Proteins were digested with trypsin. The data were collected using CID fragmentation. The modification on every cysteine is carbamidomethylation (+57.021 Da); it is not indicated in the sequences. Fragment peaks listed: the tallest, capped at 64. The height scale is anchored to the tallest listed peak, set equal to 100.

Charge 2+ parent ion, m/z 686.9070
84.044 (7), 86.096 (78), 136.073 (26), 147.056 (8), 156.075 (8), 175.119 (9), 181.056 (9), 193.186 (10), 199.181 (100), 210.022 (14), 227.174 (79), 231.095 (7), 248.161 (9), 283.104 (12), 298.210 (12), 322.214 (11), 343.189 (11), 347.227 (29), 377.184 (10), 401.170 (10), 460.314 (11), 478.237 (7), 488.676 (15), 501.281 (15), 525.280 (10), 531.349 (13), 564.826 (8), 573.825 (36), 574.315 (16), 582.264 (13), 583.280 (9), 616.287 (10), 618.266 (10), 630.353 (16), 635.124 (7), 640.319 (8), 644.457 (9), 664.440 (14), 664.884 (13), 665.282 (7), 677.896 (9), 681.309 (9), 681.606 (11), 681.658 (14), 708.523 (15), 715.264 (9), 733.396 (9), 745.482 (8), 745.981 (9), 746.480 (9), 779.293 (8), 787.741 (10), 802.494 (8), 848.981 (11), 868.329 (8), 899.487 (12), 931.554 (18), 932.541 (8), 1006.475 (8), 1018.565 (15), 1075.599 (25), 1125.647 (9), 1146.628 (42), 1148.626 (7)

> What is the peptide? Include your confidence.
1) LLAGSEGTLAIVTK (99%)

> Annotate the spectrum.
84.044 Imm-E-H2O, 86.096 Imm-L/I, 199.181 a2+, 227.174 b2+, 248.161 y2+, 298.210 b3+, 347.227 y3+, 460.314 y4+, 501.281 y10-NH3++, 531.349 y5+, 564.826 y12-H2O++, 573.825 y12++, 630.353 y13++, 677.896 p-H2O++, 745.482 y7+, 802.494 y8+, 931.554 y9+, 1018.565 y10+, 1075.599 y11+, 1125.647 b12+, 1146.628 y12+

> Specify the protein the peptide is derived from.
D-lactate dehydrogenase (cytochrome) (glcD, I3R5I3), residues 286 to 299.

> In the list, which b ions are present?
b2, b3 and b12.

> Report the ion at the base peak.
m/z 199.181, ion a2+, the first 2 residues (LL), charge 1+, minus CO.

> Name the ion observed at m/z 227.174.
The peak at m/z 227.174 comes from b2+, that is, the first 2 residues (LL), charge 1+.